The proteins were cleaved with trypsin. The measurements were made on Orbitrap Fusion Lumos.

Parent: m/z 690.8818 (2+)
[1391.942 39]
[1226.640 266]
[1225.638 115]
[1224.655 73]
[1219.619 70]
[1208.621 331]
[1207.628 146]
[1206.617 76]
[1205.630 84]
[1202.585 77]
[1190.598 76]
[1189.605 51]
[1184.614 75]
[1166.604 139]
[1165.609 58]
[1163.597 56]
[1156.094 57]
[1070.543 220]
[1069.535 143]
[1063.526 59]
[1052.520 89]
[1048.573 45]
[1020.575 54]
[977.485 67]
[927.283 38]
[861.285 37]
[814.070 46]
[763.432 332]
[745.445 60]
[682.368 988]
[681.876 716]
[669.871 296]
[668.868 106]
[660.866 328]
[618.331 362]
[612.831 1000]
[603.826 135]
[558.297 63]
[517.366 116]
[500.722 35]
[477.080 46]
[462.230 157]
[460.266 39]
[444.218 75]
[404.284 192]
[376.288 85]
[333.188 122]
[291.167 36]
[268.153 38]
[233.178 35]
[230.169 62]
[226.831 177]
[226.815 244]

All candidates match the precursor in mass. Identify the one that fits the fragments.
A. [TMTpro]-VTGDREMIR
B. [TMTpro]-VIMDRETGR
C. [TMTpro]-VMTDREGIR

The peptide is [TMTpro]-VIMDRETGR (B). Series b and y, matched ions: 3 for A, 10 for B and 3 for C.

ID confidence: very strong
Assigned peaks:
682.368 prec-NH3^2
681.876 prec-H2O^2
618.331 y5
763.432 b4
404.284 b1
462.230 y4
603.826 b8^2
333.188 y3
517.366 b2
376.288 a1
444.218 y4-H2O
977.485 y8
1020.575 a6
1048.573 b6
460.266 b5^2